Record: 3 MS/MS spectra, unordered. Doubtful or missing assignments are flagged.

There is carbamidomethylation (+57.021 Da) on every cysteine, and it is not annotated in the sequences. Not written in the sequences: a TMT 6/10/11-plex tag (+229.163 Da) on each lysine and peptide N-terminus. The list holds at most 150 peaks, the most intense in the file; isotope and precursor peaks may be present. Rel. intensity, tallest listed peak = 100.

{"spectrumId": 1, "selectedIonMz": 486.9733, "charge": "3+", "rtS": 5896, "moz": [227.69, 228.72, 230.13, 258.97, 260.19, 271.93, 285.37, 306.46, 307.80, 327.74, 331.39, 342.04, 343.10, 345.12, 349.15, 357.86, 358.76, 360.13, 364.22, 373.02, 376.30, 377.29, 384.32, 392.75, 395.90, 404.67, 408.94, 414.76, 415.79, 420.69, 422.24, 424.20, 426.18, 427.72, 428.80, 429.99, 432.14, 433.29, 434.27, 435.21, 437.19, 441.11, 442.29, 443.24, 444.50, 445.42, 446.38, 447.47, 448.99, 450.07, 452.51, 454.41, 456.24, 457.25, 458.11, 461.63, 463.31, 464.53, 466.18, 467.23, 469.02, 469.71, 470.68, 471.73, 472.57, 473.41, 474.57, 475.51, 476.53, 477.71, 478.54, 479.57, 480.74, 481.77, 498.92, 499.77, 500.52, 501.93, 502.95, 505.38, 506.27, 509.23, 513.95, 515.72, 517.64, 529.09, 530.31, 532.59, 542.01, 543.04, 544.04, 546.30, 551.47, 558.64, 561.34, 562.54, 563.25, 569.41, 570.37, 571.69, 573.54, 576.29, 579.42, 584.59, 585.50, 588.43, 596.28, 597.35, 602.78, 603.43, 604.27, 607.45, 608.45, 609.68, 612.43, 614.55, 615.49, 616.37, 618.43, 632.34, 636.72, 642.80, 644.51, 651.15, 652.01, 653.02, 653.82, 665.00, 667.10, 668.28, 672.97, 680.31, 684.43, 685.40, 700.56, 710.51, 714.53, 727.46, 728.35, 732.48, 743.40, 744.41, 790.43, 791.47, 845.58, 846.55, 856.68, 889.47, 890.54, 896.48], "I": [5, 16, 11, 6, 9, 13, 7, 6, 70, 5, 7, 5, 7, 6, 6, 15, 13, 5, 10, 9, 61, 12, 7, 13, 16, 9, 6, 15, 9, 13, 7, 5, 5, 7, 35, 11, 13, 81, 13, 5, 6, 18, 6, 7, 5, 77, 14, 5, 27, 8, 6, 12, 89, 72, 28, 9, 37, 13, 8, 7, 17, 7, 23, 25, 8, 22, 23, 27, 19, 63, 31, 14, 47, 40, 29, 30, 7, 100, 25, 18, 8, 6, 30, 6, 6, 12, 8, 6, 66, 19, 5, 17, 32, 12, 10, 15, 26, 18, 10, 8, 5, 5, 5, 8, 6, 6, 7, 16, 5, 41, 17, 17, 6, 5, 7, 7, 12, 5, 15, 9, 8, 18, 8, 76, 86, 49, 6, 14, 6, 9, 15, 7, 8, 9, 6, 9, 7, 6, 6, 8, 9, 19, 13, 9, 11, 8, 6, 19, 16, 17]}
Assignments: 376.30 y1 +K | 433.29 y2 +G | 546.30 y3 +I | 603.43 y4 +G | 732.48 y5 +E | 845.58 y6 +L | 480.74 y7²⁺ +D | 307.80 b3²⁺ +LRD | 727.46 b4 +L | 364.22 b4²⁺ | 428.80 b5²⁺ +E | 513.95 b7²⁺ +GI | 597.35 b3-NH3 | 377.29 y1 M+1 | 434.27 y2 M+1 | 604.27 y4 M+1 | 846.55 y6 M+1
Candidates:
- LRDLEGIGK [90%]
Modified residues: only the fixed ones
Chemical formula: C59[13C]8H117N15[15N]2O18
Precursor mass error: +0.6 ppm

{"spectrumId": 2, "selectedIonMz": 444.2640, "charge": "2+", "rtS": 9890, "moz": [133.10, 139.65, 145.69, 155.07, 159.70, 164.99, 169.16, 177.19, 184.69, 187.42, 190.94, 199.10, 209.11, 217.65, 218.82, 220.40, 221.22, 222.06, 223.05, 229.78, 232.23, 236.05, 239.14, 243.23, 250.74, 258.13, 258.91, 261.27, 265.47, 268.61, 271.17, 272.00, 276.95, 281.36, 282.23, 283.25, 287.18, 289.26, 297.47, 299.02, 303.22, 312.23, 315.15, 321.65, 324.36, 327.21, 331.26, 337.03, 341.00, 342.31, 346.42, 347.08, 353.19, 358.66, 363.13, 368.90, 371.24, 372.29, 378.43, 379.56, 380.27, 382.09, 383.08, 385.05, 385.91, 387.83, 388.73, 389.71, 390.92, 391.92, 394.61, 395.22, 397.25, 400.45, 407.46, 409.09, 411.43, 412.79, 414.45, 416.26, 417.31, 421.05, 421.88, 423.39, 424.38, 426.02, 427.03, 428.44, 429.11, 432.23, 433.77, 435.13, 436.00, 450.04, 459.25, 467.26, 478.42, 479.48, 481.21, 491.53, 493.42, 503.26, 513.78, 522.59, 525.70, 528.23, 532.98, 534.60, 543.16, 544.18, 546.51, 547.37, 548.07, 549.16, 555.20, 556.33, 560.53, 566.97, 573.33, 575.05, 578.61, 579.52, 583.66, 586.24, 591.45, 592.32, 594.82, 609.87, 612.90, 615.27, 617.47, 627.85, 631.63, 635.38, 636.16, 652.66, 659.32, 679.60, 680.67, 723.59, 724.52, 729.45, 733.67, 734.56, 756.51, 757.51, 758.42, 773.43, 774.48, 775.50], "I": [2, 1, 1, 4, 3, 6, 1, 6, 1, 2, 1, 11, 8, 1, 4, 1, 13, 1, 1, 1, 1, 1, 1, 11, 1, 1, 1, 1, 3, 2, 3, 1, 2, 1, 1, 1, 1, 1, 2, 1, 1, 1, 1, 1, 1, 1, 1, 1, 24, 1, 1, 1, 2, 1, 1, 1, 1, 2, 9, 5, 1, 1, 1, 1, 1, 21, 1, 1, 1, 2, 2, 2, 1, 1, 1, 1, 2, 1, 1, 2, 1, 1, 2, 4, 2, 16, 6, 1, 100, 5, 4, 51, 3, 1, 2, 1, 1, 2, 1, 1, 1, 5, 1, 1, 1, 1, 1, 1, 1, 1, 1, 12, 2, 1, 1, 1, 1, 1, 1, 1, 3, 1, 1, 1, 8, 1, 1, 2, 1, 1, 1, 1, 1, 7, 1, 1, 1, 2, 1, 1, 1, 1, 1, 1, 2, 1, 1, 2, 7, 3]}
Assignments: -
Candidates: none found

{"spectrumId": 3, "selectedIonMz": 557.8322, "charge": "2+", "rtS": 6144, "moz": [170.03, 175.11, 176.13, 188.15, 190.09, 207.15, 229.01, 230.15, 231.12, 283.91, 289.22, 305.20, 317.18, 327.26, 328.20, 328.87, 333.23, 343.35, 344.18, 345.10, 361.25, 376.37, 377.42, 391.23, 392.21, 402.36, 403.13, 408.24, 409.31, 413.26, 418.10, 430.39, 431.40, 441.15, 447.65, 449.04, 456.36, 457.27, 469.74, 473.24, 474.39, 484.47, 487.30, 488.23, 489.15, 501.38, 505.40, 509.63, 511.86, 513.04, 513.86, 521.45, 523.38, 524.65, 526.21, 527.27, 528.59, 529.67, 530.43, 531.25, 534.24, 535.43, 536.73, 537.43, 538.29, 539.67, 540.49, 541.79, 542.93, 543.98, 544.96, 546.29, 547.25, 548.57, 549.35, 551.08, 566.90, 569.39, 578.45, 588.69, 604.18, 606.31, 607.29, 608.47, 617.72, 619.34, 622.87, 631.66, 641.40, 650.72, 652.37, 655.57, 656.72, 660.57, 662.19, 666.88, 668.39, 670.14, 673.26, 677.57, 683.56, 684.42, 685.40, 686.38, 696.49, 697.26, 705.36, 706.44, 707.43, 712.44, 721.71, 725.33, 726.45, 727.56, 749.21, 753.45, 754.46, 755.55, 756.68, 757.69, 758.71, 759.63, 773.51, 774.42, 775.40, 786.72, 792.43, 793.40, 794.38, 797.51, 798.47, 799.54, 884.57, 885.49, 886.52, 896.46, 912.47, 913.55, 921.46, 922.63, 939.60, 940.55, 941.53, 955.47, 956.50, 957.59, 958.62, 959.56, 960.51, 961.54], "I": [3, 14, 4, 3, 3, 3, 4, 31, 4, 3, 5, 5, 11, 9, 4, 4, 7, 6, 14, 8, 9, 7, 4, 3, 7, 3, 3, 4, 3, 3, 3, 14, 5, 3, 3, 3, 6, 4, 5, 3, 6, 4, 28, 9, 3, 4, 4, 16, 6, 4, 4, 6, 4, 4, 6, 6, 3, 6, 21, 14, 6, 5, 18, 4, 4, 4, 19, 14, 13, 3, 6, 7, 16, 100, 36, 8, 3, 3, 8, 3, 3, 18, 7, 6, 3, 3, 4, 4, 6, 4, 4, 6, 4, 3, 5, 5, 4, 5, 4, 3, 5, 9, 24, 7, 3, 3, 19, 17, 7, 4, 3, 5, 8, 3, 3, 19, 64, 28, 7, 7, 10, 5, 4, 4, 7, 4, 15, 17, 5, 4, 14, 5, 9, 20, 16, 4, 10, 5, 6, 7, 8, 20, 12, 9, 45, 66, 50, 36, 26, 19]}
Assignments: 175.11 y1 +R | 361.25 y2 +W | 685.40 y6 | 798.47 y7 +L | 317.18 b1 +S | 430.39 b2 +L | 487.30 b3 +G | 754.46 b6 +APV | 940.55 b7 +W | 344.18 y2-NH3 | 289.22 a1 | 548.57 p-H2O²⁺ | 431.40 b2 M+1 | 488.23 b3 M+1 | 686.38 y6 M+1 | 755.55 b6 M+1 | 799.54 y7 M+1 | 941.53 b7 M+1
Candidates:
- SLGAPVWR [45%]
- anything else [55%]

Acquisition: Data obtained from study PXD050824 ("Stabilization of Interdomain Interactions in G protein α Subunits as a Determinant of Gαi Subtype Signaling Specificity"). The material is from Homo sapiens. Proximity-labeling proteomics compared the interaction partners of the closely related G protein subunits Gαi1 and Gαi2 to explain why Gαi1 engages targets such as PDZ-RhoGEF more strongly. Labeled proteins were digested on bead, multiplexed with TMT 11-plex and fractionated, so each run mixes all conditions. Proteolytic enzyme: trypsin. The peptide ions were fragmented by CID; the mass spectrometer was Orbitrap Fusion. Fragment masses are of low resolution, good to about 0.5 m/z.